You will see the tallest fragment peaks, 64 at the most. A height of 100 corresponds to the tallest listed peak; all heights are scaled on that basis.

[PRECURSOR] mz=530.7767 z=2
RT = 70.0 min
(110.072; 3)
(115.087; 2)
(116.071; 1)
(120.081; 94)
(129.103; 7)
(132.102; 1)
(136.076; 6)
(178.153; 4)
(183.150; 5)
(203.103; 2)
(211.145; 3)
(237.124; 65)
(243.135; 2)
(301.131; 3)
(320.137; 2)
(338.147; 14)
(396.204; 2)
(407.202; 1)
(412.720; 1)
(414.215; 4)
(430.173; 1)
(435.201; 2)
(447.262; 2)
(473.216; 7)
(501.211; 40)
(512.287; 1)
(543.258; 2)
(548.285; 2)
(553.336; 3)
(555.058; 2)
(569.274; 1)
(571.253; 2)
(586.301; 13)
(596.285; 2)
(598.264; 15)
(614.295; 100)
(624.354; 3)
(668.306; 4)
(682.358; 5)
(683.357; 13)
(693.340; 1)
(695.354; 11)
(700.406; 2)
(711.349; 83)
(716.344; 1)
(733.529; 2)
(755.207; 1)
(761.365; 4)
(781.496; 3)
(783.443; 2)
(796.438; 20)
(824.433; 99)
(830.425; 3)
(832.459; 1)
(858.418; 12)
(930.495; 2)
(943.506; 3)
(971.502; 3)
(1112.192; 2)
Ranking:
#1 AEHYLPIFA | 0.99
Monoisotopic mass: 1059.5389 Da
Share of listed intensity explained: 84%
Protein match: E3 ubiquitin-protein ligase LRSAM1 (LRSAM1, Q6UWE0)
Protein's organism: Homo sapiens
Neutral mass: 1059.539 Da
Residues the ladder does not order: A1-H3
Explained peaks:
(110.072; 3) (imm H)
(115.087; 2) (none)
(116.071; 1) (none)
(120.081; 94) (imm F)
(129.103; 7) (none)
(132.102; 1) (none)
(136.076; 6) (imm Y)
(178.153; 4) (none)
(183.150; 5) (LP-CO internal)
(203.103; 2) (none)
(211.145; 3) (LP internal)
(237.124; 65) (y2)
(243.135; 2) (none)
(301.131; 3) (HY internal)
(320.137; 2) (b3-H2O)
(338.147; 14) (b3)
(396.204; 2) (none)
(407.202; 1) (none)
(412.720; 1) (b7^2+)
(414.215; 4) (HYL internal)
(430.173; 1) (EHY internal)
(435.201; 2) (none)
(447.262; 2) (y4)
(473.216; 7) (a4)
(501.211; 40) (b4)
(512.287; 1) (none)
(543.258; 2) (EHYL internal)
(548.285; 2) (none)
(553.336; 3) (none)
(555.058; 2) (none)
(569.274; 1) (none)
(571.253; 2) (none)
(586.301; 13) (a5)
(596.285; 2) (b5-H2O)
(598.264; 15) (none)
(614.295; 100) (b5)
(624.354; 3) (none)
(668.306; 4) (none)
(682.358; 5) (none)
(683.357; 13) (a6)
(693.340; 1) (b6-H2O)
(695.354; 11) (none)
(700.406; 2) (none)
(711.349; 83) (b6)
(716.344; 1) (none)
(733.529; 2) (none)
(755.207; 1) (none)
(761.365; 4) (none)
(781.496; 3) (none)
(783.443; 2) (none)
(796.438; 20) (a7)
(824.433; 99) (b7)
(830.425; 3) (none)
(832.459; 1) (none)
(858.418; 12) (none)
(930.495; 2) (none)
(943.506; 3) (a8)
(971.502; 3) (b8)
(1112.192; 2) (none)

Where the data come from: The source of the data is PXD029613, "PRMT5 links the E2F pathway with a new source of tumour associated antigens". The sample under study is from Homo sapiens. Sample preparation did not include digestion with a protease. Measured on Orbitrap Fusion Lumos.